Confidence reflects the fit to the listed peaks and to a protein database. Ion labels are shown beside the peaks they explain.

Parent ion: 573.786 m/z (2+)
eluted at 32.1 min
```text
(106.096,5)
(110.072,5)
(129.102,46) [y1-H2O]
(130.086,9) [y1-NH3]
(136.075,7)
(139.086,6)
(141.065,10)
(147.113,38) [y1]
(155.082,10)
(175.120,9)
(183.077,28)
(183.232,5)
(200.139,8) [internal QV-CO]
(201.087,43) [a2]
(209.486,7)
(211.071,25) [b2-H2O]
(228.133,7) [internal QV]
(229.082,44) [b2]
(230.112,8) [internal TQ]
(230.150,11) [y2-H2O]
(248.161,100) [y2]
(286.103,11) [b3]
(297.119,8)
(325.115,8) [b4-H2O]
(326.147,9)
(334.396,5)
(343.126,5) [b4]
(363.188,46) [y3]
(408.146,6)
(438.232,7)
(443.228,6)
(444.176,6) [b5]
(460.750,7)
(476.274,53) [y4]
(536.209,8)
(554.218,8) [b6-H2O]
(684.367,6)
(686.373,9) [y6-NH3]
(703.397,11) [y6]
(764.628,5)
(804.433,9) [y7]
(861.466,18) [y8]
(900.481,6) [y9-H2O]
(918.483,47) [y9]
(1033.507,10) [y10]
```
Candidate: (+42.01)-ADGGTQVIDTK
Est. probability: 0.85
Alternatives: nothing close
Molecular formula: C47H79N13O20; Explained intensity: 79%; Cleavages seen: 9 of 10; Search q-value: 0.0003; Protein match: Dihydrolipoyl dehydrogenase, mitochondrial (DLD, P09622); Protein's organism: Homo sapiens; Residues whose order the peaks leave open: Q6-V7

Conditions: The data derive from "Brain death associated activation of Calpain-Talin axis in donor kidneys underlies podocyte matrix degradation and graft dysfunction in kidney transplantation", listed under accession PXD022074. Sample from Homo sapiens. Sample conditions: run type: fraction series; material: kidney cortex biopsy, pooled; fraction: gel slice 13. Enzyme used for proteolysis: trypsin. Mass spectrometer used: Q Exactive HF.